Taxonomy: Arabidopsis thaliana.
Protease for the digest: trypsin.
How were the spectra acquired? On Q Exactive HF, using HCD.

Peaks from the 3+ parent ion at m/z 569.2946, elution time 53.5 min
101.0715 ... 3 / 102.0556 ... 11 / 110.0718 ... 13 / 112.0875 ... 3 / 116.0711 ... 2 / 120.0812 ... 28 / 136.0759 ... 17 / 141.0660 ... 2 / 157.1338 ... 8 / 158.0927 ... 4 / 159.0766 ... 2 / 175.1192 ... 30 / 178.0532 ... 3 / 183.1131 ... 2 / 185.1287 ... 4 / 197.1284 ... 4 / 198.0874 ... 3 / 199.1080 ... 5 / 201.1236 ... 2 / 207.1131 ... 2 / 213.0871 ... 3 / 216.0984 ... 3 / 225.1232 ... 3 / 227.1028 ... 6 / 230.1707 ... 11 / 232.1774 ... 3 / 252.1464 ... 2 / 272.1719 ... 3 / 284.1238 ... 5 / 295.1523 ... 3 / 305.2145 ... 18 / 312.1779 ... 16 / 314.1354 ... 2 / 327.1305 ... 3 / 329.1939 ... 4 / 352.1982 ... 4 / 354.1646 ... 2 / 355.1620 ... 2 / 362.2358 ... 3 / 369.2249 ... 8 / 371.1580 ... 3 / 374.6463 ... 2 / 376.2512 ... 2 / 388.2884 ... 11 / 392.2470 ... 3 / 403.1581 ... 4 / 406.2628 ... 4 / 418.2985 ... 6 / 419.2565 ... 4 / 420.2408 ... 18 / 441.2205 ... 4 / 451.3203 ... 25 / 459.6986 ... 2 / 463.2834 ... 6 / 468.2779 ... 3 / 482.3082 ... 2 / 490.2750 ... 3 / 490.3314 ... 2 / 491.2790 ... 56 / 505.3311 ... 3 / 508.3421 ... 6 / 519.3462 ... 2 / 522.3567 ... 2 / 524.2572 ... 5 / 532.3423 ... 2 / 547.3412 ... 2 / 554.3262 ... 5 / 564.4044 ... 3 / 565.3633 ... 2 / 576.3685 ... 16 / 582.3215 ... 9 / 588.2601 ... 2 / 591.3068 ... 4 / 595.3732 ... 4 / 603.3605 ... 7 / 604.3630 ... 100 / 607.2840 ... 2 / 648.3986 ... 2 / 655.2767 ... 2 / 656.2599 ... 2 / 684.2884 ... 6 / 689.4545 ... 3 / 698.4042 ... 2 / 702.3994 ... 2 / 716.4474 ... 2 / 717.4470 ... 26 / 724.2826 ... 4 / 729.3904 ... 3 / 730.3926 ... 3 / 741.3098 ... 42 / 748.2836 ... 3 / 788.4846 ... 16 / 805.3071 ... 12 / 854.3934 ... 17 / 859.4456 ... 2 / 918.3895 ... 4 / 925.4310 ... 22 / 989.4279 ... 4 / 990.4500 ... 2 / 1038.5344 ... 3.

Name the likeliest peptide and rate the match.
(tmtpro)-DALIALGC(cam)M(ox)EHR
Confidence: 99%

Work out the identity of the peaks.
102.0556 E immonium | 110.0718 H immonium | 112.0875 R-17 immonium | 157.1338 internal AL-28 | 158.0927 y1-17 | 175.1192 y1 | 185.1287 internal AL | 295.1523 y2-17 | 305.2145 whole tag | 312.1779 y2 | 371.1580 y6-64(2+) | 374.6463 y5(2+) | 392.2470 a1 | 403.1581 y6(2+) | 420.2408 b1 | 441.2205 y3 | 459.6986 y7(2+) | 463.2834 a2 | 491.2790 b2 | 524.2572 y4-64 | 576.3685 a3 | 588.2601 y4 | 604.3630 b3 | 684.2884 y5-64 | 689.4545 a4 | 717.4470 b4 | 741.3098 y6-64 | 748.2836 y5 | 788.4846 b5 | 805.3071 y6 | 854.3934 y7-64 | 918.3895 y7 | 925.4310 y8-64 | 989.4279 y8
Further peaks fit a co-eluting peptide: (tmtpro)-GGYFEM(ox)TNLPPR, charge 3, m/z 567.96; its peaks: 272.1719 y2 | 369.2249 y3 | 419.2565 b2 | 482.3082 y4 | 582.3215 b3 | 729.3904 b4